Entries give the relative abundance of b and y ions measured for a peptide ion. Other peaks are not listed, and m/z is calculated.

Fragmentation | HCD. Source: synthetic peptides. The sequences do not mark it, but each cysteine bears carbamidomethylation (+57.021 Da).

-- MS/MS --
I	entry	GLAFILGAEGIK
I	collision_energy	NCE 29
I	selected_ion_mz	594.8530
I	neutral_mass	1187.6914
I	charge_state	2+
> (687.404, 100) <y7>
> (574.320, 87) <y6>
> (800.488, 63) <y8>
> (242.150, 52) <b3>
> (947.556, 39) <y9>
> (171.113, 32) <b2>
> (389.218, 31) <b4>
> (1018.593, 26) <y10>
> (502.302, 22) <b5>
> (317.218, 9) <y3>
> (517.298, 9) <y5>
> (147.113, 6) <y1>
> (446.261, 6) <y4>
> (615.386, 6) <b6>
> (260.197, 2) <y2>
> (400.747, 2) <y8²⁺>
> (872.488, 1) <b9>
> (929.509, 1) <b10>

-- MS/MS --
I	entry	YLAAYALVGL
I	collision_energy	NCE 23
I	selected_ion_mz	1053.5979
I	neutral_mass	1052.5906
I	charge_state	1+
> (865.482, 100) <b8>
> (766.413, 79) <b7>
> (653.329, 50) <b6>
> (922.503, 25) <b9>
> (582.292, 13) <b5>
> (419.229, 10) <b4>
> (635.376, 5) <y6>
> (348.192, 4) <b3>
> (472.313, 4) <y5>
> (288.192, 2) <y3>
> (777.451, 2) <y8>
> (706.413, 1) <y7>

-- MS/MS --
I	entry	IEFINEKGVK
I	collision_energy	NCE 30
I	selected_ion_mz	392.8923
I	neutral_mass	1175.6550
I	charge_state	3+
> (674.383, 100) <y6>
> (147.113, 76) <y1>
> (243.134, 75) <b2>
> (303.203, 55) <y3>
> (787.467, 49) <y7>
> (390.202, 19) <b3>
> (560.340, 14) <y5>
> (431.298, 11) <y4>
> (394.237, 10) <y7²⁺>
> (246.181, 8) <y2>
> (532.293, 8) <y9²⁺>
> (467.771, 5) <y8²⁺>

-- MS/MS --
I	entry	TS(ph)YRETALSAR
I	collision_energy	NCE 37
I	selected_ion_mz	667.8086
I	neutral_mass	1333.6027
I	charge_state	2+
> (747.400, 100) <y7>
> (175.119, 97) <y1>
> (618.357, 69) <y6>
> (533.786, 47) <y9²⁺>
> (517.309, 42) <y5>
> (333.188, 25) <y3>
> (446.272, 18) <y4>
> (452.254, 15) <y8²⁺>
> (246.156, 10) <y2>

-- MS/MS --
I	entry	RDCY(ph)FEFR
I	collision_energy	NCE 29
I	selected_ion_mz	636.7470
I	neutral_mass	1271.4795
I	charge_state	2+
> (322.187, 100) <y2>
> (951.307, 98) <b6>
> (175.119, 33) <y1>
> (272.135, 26) <b2>
> (1098.375, 25) <b7>
> (1001.359, 24) <y6>
> (1116.386, 21) <y7>
> (822.264, 13) <b5>
> (675.196, 10) <b4>
> (598.298, 4) <y4>
> (841.328, 4) <y5>
> (432.166, 2) <b3>
> (451.230, 2) <y3>

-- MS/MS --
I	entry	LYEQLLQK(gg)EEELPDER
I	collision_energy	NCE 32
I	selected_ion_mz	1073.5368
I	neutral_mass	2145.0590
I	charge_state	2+
> (304.162, 100) <y2>
> (516.241, 99) <y4>
> (1258.591, 59) <y9>
> (1016.453, 56) <y8>
> (1386.650, 56) <y10>
> (1499.734, 52) <y11>
> (629.325, 37) <y5>
> (534.256, 34) <b4>
> (887.411, 33) <y7>
> (758.368, 28) <y6>
> (277.155, 26) <b2>
> (647.340, 26) <b5>
> (1612.818, 20) <y12>
> (175.119, 16) <y1>
> (406.197, 14) <b3>
> (760.424, 12) <b6>
> (888.483, 6) <b7>
> (1016.995, 6) <y15²⁺>
> (806.912, 5) <y12²⁺>
> (1130.620, 4) <b8>
> (1869.919, 4) <y14>
> (693.828, 3) <y10²⁺>

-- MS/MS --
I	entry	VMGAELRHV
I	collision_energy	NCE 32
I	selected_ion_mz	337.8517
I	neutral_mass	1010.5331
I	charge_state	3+
> (781.432, 100) <y7>
> (524.330, 82) <y4>
> (653.373, 64) <y5>
> (255.145, 40) <y2>
> (411.246, 30) <y3>
> (724.410, 25) <y6>
> (391.219, 22) <y7²⁺>
> (118.086, 18) <y1>
> (362.709, 15) <y6²⁺>
> (327.190, 10) <y5²⁺>
> (262.669, 9) <y4²⁺>
> (231.116, 4) <b2>

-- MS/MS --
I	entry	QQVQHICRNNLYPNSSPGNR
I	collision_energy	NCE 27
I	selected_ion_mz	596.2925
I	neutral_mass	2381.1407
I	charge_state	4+
> (443.236, 100) <y4>
> (828.396, 57) <y8>
> (414.702, 53) <y8²⁺>
> (777.883, 52) <b12²⁺>
> (696.352, 49) <b11²⁺>
> (222.122, 29) <y4²⁺>
> (617.300, 28) <y6>
> (530.268, 20) <y5>
> (464.570, 15) <b11³⁺>
> (731.343, 15) <y7>
> (618.301, 11) <b15³⁺>
> (639.810, 11) <b10²⁺>
> (518.925, 10) <b12³⁺>
> (883.431, 8) <b14²⁺>
> (346.183, 6) <y3>
> (709.348, 5) <y18³⁺>
> (926.947, 5) <b15²⁺>
> (265.638, 4) <y5²⁺>
> (496.233, 4) <y9²⁺>
> (257.124, 3) <b2>
> (426.876, 3) <b10³⁺>
> (551.276, 3) <b13³⁺>
> (582.788, 3) <b9²⁺>
> (589.290, 3) <b14³⁺>
> (621.310, 3) <b5>
> (824.884, 3) <y14²⁺>
> (826.410, 3) <b13²⁺>
> (175.119, 1) <y1>
> (633.639, 1) <y16³⁺>
> (752.035, 1) <y19³⁺>
> (1554.759, 1) <b12>

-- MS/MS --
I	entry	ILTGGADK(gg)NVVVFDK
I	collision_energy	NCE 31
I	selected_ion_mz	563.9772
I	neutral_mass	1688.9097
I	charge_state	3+
> (732.378, 100) <y13²⁺>
> (409.208, 74) <y3>
> (607.345, 69) <y5>
> (508.277, 66) <y4>
> (227.175, 55) <b2>
> (262.140, 45) <y2>
> (681.854, 31) <y12²⁺>
> (820.456, 25) <y7>
> (653.344, 24) <y11²⁺>
> (788.920, 24) <y14²⁺>
> (624.833, 19) <y10²⁺>
> (706.413, 19) <y6>
> (147.113, 18) <y1>
> (589.314, 10) <y9²⁺>
> (1062.594, 10) <y8>
> (1177.621, 10) <y9>
> (531.801, 7) <y8²⁺>
> (328.223, 6) <b3>
> (870.468, 3) <b8>
> (984.511, 3) <b9>
> (1083.579, 3) <b10>
> (1248.658, 2) <y10>

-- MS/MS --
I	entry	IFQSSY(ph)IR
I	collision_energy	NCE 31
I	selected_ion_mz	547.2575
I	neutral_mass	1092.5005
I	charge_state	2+
> (705.297, 100) <y5>
> (618.265, 23) <y4>
> (980.424, 21) <y7>
> (261.160, 19) <b2>
> (175.119, 8) <y1>
> (531.233, 8) <y3>
> (833.355, 7) <y6>
> (288.203, 6) <y2>
> (309.636, 5) <y4²⁺>
> (490.716, 5) <y7²⁺>
> (389.218, 4) <b3>
> (417.181, 4) <y6²⁺>